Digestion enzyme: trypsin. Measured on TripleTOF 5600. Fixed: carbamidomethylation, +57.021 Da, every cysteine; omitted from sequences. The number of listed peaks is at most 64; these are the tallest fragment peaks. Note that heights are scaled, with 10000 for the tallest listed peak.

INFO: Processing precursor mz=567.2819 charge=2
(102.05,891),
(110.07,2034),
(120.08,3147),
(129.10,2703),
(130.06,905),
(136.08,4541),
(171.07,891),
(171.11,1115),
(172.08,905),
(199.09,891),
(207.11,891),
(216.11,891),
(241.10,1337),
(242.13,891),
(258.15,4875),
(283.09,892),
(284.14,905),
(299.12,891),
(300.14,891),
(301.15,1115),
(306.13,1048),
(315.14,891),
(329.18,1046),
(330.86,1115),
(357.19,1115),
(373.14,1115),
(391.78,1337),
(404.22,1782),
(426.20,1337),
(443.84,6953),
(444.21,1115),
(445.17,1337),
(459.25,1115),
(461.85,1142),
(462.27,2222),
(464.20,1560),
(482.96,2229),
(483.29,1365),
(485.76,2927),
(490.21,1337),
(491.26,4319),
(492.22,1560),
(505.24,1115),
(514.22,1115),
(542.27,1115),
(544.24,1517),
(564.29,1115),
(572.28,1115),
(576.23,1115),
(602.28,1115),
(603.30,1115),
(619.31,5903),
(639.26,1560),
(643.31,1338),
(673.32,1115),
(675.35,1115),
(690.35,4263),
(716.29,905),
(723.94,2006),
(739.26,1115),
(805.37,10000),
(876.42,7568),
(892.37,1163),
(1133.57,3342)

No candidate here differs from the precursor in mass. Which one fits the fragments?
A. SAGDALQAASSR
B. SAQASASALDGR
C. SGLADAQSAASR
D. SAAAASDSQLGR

SGLADAQSAASR (C). Tally of matched b and y ions: 3 for A, 0 for B, 10 for C and 2 for D.

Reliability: 99%
Fragment assignments: 805.37 [y8], 876.42 [y9], 619.31 [y6], 258.15 [b3], 491.26 [y5], 690.35 [y7], 404.22 [y4], 643.31 [b7], 426.20 [b5-H2O], 301.15 [y6-H2O++], 444.21 [b5], 602.28 [y6-NH3], 673.32 [y7-NH3], 329.18 [b4]